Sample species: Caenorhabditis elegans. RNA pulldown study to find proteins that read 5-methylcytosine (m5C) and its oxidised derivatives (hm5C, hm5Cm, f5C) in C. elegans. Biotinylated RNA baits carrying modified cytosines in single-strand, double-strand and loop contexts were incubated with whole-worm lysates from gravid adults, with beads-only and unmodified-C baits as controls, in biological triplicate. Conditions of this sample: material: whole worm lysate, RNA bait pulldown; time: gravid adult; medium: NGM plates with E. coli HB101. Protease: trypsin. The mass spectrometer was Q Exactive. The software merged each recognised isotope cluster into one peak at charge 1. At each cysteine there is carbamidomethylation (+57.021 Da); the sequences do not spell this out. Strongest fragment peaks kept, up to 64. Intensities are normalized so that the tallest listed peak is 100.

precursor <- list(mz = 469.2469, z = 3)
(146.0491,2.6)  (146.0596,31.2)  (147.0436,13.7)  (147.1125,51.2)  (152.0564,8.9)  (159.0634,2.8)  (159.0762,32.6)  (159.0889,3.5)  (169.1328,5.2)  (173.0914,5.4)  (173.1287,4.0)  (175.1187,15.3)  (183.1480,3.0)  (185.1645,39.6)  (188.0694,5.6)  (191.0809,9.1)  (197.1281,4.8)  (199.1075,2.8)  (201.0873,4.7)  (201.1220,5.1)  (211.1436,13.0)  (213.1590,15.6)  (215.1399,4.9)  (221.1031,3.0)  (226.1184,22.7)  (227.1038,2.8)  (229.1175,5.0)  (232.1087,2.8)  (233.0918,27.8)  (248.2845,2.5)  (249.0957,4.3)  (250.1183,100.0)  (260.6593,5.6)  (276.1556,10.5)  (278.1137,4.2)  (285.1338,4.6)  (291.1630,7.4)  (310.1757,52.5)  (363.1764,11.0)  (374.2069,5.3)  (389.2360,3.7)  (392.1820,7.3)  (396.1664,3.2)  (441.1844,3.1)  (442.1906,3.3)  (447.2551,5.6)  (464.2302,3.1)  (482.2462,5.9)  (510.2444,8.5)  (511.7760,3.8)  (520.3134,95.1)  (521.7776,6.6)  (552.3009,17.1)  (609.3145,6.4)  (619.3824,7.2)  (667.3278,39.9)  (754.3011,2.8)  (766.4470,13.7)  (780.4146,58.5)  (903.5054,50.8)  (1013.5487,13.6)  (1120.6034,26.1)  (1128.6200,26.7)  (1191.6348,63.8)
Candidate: NYPQHFVPLYK
Match probability: 0.99
Modified residues: none | Elemental formula: C69H96N16O16 | Share of listed intensity explained: 42% | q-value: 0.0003 | From protein: Nucleolar complex protein 2 homolog (pro-2, O17580) | Protein positions: 324-334 | Organism: Caenorhabditis elegans | Neutral mass: 1404.719 Da | Order not shown by the fragments: N1-Y2, P3-Q4, P8-L9
Interpreted peaks: a_2 (250.1183), y_4 (520.3134), y_2 (310.1757), y_1 (147.1125), y_7 (903.5054), y_9 (1128.6200), y_6 (766.4470), PQH internal (363.1764), PQHF internal (510.2444), y_5 (619.3824), PQHFV internal (609.3145), y_4^2 (260.6593), PLY internal (374.2069), b_2 (278.1137)